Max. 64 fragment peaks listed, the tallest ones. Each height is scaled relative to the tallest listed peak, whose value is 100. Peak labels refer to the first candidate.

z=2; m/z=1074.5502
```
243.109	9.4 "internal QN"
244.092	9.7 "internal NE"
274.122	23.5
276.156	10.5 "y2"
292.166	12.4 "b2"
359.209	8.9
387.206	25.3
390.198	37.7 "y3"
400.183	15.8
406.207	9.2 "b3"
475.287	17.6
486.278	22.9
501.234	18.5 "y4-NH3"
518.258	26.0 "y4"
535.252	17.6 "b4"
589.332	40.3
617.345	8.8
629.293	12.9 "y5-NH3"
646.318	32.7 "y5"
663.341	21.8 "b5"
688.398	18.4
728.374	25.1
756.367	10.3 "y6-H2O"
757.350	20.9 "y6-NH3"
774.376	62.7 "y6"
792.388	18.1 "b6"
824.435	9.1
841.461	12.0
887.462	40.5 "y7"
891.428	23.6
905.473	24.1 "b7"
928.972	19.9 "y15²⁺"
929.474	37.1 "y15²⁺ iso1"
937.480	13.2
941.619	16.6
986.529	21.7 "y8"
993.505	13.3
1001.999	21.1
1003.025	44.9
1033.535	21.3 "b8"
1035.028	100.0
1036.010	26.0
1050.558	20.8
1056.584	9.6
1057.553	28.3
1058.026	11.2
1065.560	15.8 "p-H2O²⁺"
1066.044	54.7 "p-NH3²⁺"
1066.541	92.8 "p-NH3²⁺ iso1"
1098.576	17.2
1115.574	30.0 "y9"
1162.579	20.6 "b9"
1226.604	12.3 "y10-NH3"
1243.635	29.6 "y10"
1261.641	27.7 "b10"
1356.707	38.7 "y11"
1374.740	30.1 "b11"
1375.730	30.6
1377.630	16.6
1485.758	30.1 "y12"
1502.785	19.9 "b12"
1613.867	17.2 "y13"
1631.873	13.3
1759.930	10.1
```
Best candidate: YKNEKELQEVIQQQNEK 0.99
PTMs: none
Molecular formula: C92H150N26O33
Theoretical neutral mass: 2147.0859 Da
Precursor mass error: -0.0 ppm
Explained intensity: 59%
Backbone bonds with an ion: 14 of 16
Taxon: Homo sapiens
Precursor neutral mass: 2147.086 Da
Order taken from the database: Y1-K2, E16-K17

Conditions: The study covers Homo sapiens and Mus musculus. Proteins were subjected to digestion with trypsin. Spectra from Q Exactive.